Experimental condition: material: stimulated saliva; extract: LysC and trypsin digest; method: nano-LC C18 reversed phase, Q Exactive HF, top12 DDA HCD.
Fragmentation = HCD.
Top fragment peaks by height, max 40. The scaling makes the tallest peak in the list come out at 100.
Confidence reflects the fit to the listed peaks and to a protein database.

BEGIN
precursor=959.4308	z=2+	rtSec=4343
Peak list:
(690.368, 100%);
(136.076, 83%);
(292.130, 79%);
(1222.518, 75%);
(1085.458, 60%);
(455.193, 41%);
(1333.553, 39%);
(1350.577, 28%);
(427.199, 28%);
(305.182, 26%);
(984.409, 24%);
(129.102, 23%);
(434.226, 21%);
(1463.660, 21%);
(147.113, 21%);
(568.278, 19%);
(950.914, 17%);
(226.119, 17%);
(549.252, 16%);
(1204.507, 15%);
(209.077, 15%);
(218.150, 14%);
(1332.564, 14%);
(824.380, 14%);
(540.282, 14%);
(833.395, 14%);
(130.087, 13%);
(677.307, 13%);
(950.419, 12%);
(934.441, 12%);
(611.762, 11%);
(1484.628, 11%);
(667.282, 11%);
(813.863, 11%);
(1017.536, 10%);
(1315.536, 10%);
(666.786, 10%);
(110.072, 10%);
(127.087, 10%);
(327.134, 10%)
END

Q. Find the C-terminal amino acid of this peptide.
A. Lysine, i.e. K.

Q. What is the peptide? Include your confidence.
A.
1. GAYYIQHTC[+57.0215]FQDESAK | 99%

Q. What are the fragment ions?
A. 147.113 y1 | 218.150 y2 | 305.182 y3 | 434.226 y4 | 549.252 y5 | 677.307 y6 | 824.380 y7 | 984.409 y8 | 1085.458 y9 | 1222.518 y10 | 611.762 y10++ | 1350.577 y11 | 1463.660 y12 | 813.863 y13++ | 292.130 b3 | 455.193 b4 | 568.278 b5 | 833.395 b7 | 934.441 b8 | 1484.628 b12 | 129.102 y1-H2O | 130.087 y1-NH3 | 1204.507 y10-H2O | 1332.564 y11-H2O | 1333.553 y11-NH3 | 666.786 y11-H2O++ | 667.282 y11-NH3++ | 427.199 a4 | 540.282 a5 | 950.419 p-H2O++ | 950.914 p-NH3++ | 327.134 int YY | 110.072 imm H | 136.076 imm Y

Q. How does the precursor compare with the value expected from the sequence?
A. m/z (calc) = 959.4254; error = +5.6 ppm.

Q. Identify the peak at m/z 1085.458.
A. Peak at m/z 1085.458, assigned y9: the last 9 residues (TCFQDESAK), charge 1+.

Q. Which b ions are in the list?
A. b3, b4, b5, b7, b8 and b12.